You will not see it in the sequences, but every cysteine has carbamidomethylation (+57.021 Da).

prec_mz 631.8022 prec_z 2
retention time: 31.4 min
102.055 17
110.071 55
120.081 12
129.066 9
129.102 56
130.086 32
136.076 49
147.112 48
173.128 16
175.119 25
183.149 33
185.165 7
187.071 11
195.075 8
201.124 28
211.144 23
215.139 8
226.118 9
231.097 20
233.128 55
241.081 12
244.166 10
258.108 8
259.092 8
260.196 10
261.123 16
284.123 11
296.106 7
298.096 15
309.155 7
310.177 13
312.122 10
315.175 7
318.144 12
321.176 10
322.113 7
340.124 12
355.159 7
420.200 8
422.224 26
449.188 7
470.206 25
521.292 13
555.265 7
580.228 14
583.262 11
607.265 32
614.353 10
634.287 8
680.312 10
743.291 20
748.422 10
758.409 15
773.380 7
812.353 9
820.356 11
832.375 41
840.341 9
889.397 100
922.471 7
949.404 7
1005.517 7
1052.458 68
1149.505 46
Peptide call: LPYGPQHCYK 99%
Elemental formula: C58H83N15O15S; Theoretical neutral mass: 1261.5914 Da; Mass error: -1.2 ppm; Matched intensity: 61%; Bond coverage: 8 of 9; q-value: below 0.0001; Protein: DUF3421 domain-containing protein (G4V7P2); Residues: 78-87; Taxon: Schistosoma mansoni; Measured neutral mass: 1261.590 Da; Residues the ladder does not order: P5-Q6
Annotation: 889.397 -> y7; 1052.458 -> y8; 129.102 -> y1-H2O; 110.071 -> Imm-H; 233.128 -> internal-PY-CO; 136.076 -> Imm-Y; 147.112 -> y1; 1149.505 -> y9; 832.375 -> y6; 183.149 -> a2; 130.086 -> y1-NH3; 607.265 -> y4; 470.206 -> y3; 211.144 -> b2; 261.123 -> internal-PY; 298.096 -> internal-HC; 310.177 -> y2; 318.144 -> internal-PYG; 680.312 -> internal-PYGPQH; 226.118 -> internal-PQ; 420.200 -> internal-GPQH

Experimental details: Taxonomy: Schistosoma mansoni. Experimental condition: material: male head; time: adult, 45 days after mouse infection; sex: male. The protein sample was treated with trypsin for digestion.